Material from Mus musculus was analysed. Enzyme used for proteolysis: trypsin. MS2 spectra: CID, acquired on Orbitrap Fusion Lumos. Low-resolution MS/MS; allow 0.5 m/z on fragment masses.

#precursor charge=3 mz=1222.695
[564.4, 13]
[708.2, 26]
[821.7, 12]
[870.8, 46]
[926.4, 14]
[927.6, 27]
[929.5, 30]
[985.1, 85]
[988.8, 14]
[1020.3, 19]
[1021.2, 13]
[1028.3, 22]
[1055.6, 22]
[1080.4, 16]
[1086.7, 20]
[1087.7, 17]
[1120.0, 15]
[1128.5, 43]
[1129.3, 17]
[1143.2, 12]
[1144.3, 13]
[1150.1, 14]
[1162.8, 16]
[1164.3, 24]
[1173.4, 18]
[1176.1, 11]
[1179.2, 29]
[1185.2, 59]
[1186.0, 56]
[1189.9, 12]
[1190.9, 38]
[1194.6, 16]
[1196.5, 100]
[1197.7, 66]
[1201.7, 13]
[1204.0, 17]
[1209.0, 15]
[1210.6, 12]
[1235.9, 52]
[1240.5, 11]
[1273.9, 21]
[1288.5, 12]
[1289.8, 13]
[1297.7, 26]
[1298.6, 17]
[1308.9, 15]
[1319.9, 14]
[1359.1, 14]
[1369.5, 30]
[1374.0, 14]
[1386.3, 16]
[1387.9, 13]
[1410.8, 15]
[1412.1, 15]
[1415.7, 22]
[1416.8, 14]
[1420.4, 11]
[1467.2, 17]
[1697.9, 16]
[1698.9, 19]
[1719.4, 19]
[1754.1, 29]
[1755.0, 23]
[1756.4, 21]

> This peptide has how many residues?
Its length is 25 residues.

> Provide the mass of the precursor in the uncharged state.
Taking the proton mass 1.00728 off the m/z and then multiplying by 3 gives 3665.063 Da.

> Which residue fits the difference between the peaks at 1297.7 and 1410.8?
For a gap of 113.1, the match is leucine or isoleucine (L/I), with residue mass 113.1.

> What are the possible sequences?
[TMTpro]-TFTVTEK[TMTpro]PEVIDASELTPAVTTYK[TMTpro]L
Confidence in the match: very strong, 99%

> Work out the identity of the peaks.
564.4 is y2+, 929.5 is y5+, 1196.5 is y8+, 1297.7 is y9+, 1410.8 is y10+, 1697.9 is y13+, 1415.7 is b7+, 821.7 is b9++, 870.8 is b10++, 927.6 is b11++, 985.1 is b12++, 1128.5 is b15++, 1185.2 is b16++, 1235.9 is b17++, 1319.9 is b19++, 1369.5 is b20++, 1179.2 is b24+++, 1176.1 is b16-H2O++, 1298.6 is y9+ iso1, 1416.8 is b7+ iso1, 1698.9 is y13+ iso1